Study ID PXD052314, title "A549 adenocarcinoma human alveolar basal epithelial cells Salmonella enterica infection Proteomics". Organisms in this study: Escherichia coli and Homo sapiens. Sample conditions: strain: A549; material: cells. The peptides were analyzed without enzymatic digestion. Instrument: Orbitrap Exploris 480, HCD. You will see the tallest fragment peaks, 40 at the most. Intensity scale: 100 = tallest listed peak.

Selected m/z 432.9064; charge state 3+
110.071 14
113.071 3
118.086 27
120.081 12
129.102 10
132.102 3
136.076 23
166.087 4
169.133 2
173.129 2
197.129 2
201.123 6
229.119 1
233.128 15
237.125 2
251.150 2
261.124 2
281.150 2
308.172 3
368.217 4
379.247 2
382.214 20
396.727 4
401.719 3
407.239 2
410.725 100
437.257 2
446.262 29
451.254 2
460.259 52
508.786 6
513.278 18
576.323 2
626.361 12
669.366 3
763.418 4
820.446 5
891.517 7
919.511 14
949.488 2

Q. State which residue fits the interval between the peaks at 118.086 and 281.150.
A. A residue mass of 163.063, that of tyrosine (Y), matches the observed gap of 163.064.

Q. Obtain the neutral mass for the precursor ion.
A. 1295.697 Da, where the mass equals 3 times (m/z − 1.00728).

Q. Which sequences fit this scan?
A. ARGIDIHGVPYV
Conf.: firm, 99%

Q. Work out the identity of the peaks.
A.
110.07 → immonium H
118.09 → y(1)
136.08 → immonium Y
169.13 → int(VP-CO)
197.13 → int(VP)
201.12 → int(ID-CO)
229.12 → int(ID)
233.13 → int(PY-CO)
251.15 → int(IH)
261.12 → int(PY)
281.15 → y(2)
308.17 → int(IHG)
382.21 → b(7)++
401.72 → b(8)-H2O++
407.24 → int(IHGV)
410.73 → b(8)++
451.25 → b(9)-H2O++
460.26 → b(9)++
508.79 → b(10)++
513.28 → b(5)
626.36 → b(6)
763.42 → b(7)
820.45 → b(8)
891.52 → a(9)
919.51 → b(9)

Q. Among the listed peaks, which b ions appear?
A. b5, b6, b7, b8, b9 and b10.

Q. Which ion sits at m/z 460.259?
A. m/z 460.259 is assigned as b(9)++, that is, the first 9 residues (ARGIDIHGV), charge 2+.